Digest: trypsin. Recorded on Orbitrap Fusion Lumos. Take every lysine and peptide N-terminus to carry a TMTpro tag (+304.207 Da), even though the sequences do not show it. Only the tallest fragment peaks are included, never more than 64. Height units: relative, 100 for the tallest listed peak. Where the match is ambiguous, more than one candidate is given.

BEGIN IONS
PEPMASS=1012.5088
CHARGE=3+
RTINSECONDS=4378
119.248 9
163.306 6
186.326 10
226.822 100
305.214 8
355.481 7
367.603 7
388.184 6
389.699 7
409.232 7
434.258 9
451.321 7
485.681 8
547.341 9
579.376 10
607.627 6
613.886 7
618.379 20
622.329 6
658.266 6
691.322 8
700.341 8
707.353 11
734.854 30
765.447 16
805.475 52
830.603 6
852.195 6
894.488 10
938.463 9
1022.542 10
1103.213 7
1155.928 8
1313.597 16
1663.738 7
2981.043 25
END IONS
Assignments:
451.321,y1
579.376,y2
805.475,y4
434.258,b1
547.341,b2
618.379,b3
765.447,b4
894.488,b5
1022.542,b6
305.214,whole tag
Ranking: {"ELAFEQM[Oxidation]NNAEYIEVEPEQK": "90%"}
PTMs: oxidation on M7
Molecular formula: C121[13C]14H209N27[15N]4O45S
Calculated monoisotopic mass: 3034.5091 Da
Matched intensity: 31%